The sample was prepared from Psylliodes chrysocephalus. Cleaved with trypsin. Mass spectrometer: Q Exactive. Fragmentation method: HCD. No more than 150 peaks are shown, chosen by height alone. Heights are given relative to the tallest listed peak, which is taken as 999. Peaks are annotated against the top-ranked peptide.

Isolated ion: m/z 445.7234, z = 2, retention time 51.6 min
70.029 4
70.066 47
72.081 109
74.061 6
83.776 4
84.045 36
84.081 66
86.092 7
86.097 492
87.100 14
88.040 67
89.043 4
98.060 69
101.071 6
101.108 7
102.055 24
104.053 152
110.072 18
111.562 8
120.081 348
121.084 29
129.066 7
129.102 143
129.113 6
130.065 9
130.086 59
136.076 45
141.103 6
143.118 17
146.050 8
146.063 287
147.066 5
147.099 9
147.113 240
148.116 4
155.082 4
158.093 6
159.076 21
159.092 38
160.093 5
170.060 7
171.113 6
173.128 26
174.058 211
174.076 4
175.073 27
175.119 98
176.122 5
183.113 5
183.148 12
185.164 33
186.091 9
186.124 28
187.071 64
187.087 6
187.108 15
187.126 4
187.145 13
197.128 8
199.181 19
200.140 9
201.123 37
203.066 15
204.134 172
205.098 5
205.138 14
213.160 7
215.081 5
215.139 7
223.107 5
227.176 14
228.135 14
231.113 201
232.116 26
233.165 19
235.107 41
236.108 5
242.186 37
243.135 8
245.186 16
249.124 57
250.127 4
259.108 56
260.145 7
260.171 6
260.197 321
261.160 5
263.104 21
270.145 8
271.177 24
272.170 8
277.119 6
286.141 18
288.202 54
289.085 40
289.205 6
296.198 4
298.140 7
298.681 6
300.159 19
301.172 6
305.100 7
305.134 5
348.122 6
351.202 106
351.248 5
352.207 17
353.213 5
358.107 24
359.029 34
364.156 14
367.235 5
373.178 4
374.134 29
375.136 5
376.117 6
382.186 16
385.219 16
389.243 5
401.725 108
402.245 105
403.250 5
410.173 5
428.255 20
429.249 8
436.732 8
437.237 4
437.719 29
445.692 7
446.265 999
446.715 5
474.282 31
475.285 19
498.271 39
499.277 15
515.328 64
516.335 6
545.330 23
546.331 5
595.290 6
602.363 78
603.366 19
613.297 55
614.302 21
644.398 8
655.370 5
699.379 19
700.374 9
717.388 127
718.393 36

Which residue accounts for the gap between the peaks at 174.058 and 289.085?
The separation is 115.027, consistent with aspartate (D) at residue mass 115.027.

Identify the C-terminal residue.
R, that is, arginine.

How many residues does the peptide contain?
7 residues.

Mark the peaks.
- imm. L/I, 86.097
- a1, 146.063
- b1, 174.058
- imm. M, 104.053
- y6, 717.388
- y3, 402.245
- y1, 175.119
- y5, 602.363
- imm. D, 88.040
- y4, 515.328
- y2, 288.202
- b2, 289.085
- y6 isotope, 718.393
- y2-NH3, 271.177
- b3-H2O, 358.107
- y6-H2O, 699.379
- y5 isotope, 603.366
- y3-NH3, 385.219
- imm. L/I isotope, 87.100
- imm. R, 129.113
- b3, 376.117
- y4 isotope, 516.335
- a3, 348.122
- y1-NH3, 158.093
- y2 isotope, 289.205
- a1 isotope, 147.066
- y1 isotope, 176.122
- y3 isotope, 403.250
- imm. D isotope, 89.043

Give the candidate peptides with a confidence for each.
[+42.0106]-MDSINLR
Estimated probability: 99%

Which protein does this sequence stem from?
CAAX prenyl protease (PSYICH_LOCUS4900, A0A9P0CI65), residues 1 to 7.

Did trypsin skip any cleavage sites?
No, none.

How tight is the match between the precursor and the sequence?
Error -0.6 ppm vs. calculated m/z 445.7237.